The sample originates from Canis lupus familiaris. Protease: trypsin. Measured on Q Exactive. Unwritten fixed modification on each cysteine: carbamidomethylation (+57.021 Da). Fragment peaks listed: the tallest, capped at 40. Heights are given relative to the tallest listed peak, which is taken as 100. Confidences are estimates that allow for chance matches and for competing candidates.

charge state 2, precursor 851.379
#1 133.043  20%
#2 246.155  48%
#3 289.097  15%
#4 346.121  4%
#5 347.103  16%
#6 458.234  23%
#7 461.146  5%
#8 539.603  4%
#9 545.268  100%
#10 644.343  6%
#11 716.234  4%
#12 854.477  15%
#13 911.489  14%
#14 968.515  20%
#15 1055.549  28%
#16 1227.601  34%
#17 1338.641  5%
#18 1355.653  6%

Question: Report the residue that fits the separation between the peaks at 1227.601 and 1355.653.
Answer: The two peaks differ by 128.052; this matches glutamine (Q), residue mass 128.059.

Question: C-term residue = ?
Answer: R, that is, arginine.

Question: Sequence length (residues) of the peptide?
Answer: Residues: 17.

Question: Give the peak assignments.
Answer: 246.155 is y2; 458.234 is y4; 545.268 is y5; 644.343 is y6; 854.477 is y8; 911.489 is y9; 968.515 is y10; 1055.549 is y11; 1227.601 is y13; 1355.653 is y14; 347.103 is b3; 1338.641 is y14-NH3; 716.234 is b7-H2O; 289.097 is internal CQ; 346.121 is internal CQG; 461.146 is internal CQGD; 133.043 is imm C(cam)

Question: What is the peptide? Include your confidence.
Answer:
- DACQGDSGGPLVSPDAR - 99%

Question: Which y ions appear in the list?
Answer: y2, y4, y5, y6, y8, y9, y10, y11, y13 and y14.